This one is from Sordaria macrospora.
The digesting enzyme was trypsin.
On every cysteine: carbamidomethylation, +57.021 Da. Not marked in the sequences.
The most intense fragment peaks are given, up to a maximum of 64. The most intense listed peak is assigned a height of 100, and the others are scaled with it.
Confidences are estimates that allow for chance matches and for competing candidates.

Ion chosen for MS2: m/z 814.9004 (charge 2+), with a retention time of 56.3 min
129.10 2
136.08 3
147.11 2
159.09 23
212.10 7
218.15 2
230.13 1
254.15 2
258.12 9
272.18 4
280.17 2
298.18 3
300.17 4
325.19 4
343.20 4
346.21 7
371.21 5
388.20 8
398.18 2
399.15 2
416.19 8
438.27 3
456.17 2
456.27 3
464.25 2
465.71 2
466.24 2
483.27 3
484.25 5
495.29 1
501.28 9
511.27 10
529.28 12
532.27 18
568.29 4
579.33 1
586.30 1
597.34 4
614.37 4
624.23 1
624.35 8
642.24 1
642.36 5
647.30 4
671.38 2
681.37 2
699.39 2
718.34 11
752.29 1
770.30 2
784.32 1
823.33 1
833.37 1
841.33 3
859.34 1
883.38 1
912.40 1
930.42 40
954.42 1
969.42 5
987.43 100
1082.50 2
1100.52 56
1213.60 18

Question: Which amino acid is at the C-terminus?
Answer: Lysine (K).

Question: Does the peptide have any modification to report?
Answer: No reportable modification.

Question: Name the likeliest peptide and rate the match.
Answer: GTAWLLGPDADGEGAAK
ID confidence: 0.99

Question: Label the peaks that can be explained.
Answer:
987.43,y_11
1100.52,y_12
930.42,y_10
159.09,Imm-W
532.27,y_6
1213.60,y_13
529.28,b_5
718.34,y_8
511.27,b_5-H2O
501.28,a_5
258.12,int AW
624.35,b_6-H2O
416.19,b_4
388.20,a_4
212.10,b_3-H2O
346.21,y_4
969.42,y_11-H2O
642.36,b_6
614.37,a_6
272.18,int WL-CO
647.30,y_7
300.17,int WL
218.15,y_2
699.39,b_7
1082.50,y_12-H2O
456.17,int PDADG
399.15,int PDAD
681.37,b_7-H2O
129.10,y_1-H2O
398.18,b_4-H2O
671.38,a_7
465.71,y_10²⁺
147.11,y_1
912.40,y_10-H2O
833.37,y_9